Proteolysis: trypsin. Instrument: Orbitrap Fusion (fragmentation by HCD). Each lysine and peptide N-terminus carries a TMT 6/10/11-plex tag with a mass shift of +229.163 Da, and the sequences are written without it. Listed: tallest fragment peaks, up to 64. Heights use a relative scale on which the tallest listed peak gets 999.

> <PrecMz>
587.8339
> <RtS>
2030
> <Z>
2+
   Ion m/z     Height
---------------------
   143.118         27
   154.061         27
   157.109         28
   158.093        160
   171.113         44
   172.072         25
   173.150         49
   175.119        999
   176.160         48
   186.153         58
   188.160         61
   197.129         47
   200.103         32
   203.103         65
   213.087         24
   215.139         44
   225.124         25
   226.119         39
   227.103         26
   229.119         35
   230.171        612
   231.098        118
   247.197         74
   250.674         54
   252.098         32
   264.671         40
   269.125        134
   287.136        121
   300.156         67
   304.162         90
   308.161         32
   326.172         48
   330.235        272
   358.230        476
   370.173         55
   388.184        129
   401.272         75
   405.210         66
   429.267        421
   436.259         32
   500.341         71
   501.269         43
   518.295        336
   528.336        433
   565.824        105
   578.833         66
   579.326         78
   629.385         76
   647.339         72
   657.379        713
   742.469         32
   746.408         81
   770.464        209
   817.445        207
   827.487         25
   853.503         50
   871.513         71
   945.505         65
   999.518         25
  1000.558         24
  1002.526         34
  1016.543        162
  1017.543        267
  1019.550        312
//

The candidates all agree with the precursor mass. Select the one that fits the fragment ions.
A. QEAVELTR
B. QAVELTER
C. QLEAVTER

Choice B, QAVELTER. Matched ions (b and y): 6 for A, 14 for B and 8 for C.

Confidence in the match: confident
Annotation:
internal AV-CO 143.118
y1-H2O 157.109
y1-NH3 158.093
internal AV 171.113
y1 175.119
internal LT-H2O 197.129
internal TE-CO 203.103
internal TE-H2O 213.087
internal LT 215.139
internal VE 229.119
tag ion 230.171
internal TE 231.098
y2-NH3 287.136
internal AVE 300.156
y2 304.162
a1 330.235
b1 358.230
y3-NH3 388.184
a2 401.272
y3 405.210
b2 429.267
a3 500.341
y4-NH3 501.269
y4 518.295
b3 528.336
precursor-H2O²⁺ 578.833
precursor-NH3²⁺ 579.326
a4 629.385
y5 647.339
b4 657.379
a5 742.469
y6 746.408
b5 770.464
y7 817.445
b6-H2O 853.503
b6 871.513
b7 1000.558